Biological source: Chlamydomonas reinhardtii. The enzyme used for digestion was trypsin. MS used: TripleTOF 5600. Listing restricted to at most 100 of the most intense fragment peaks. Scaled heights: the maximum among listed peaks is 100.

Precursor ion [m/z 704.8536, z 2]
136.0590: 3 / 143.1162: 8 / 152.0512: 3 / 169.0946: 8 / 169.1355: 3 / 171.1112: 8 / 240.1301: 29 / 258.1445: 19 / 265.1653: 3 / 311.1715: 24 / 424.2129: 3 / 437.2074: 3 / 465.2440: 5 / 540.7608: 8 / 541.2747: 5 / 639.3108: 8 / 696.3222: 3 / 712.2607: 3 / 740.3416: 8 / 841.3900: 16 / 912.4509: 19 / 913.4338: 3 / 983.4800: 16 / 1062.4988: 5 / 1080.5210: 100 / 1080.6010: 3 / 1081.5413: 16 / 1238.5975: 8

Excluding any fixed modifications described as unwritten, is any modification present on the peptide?
No modification to report.

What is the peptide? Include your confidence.
GISAPAATTSSSSGSK
Conf.: 90%

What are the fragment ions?
143.1162 (a2), 171.1112 (b2), 240.1301 (b3-H2O), 258.1445 (b3), 311.1715 (b4-H2O), 540.7608 (y12^2+), 696.3222 (parent-NH3^2+), 740.3416 (y8), 841.3900 (y9), 983.4800 (y11), 1062.4988 (y12-H2O), 1080.5210 (y12), 1238.5975 (y14)

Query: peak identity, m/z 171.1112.
The ion at m/z 171.1112 is b2, corresponding to the first 2 residues (GI), charge 1+.

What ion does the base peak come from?
m/z 1080.5210 is due to y12, that is, the last 12 residues (PAATTSSSSGSK), charge 1+.